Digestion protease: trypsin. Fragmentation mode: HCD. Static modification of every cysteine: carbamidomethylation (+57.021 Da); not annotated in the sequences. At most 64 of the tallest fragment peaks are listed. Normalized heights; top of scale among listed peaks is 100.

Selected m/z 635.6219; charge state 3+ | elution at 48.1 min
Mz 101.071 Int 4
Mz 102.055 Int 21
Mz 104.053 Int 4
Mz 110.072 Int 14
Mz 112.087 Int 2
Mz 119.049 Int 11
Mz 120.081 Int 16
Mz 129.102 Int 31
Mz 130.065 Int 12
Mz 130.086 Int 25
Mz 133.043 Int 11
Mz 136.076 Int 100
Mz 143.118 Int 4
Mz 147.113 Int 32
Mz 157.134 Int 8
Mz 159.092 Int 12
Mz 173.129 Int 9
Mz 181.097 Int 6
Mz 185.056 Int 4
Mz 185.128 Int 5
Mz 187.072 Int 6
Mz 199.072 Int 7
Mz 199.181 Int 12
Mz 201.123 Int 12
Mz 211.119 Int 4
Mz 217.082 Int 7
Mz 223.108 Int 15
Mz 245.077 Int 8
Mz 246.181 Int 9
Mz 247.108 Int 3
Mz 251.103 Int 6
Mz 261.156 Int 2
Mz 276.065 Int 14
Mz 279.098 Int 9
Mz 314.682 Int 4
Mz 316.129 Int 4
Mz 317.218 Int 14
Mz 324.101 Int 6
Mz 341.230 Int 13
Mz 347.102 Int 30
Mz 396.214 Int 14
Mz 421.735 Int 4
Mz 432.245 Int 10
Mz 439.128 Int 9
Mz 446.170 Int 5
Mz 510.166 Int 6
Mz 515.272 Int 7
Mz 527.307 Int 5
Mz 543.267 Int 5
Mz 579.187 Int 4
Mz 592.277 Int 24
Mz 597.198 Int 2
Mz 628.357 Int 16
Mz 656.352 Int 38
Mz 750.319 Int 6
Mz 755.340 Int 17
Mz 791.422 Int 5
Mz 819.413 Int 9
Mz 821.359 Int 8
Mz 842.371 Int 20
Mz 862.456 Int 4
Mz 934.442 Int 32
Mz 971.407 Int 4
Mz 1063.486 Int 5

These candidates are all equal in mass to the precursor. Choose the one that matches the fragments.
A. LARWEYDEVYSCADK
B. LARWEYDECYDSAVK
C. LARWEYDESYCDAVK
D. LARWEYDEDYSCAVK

Selected: C, LARWEYDESYCDAVK.

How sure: secure
Annotation: Y immonium 136.076, b5 656.352, b7 934.442, y1 147.113, y1-H2O 129.102, int. CDA 347.102, y1-NH3 130.086, y5 592.277, E immonium 102.055, y7 842.371, y6 755.340, a5 628.357, int. SY-CO 223.108, int. CD 276.065, y3 317.218, b3 341.230, W immonium 159.092, C(cam) immonium 133.043, y4 432.245, y2 246.181, b6 819.413, int. YD 279.098, int. YCD 439.128, a2 157.134, int. DE 245.077, int. ES 217.082, int. ES-H2O 199.072, int. SY 251.103, int. YC 324.101, int. DA 187.072, int. YCDA 510.166, b8 1063.486, a6 791.422, int. CDAV 446.170, int. ARWE 543.267, b4 527.307, b2 185.128, int. WE 316.129, y8 971.407, R-NH3 immonium 112.087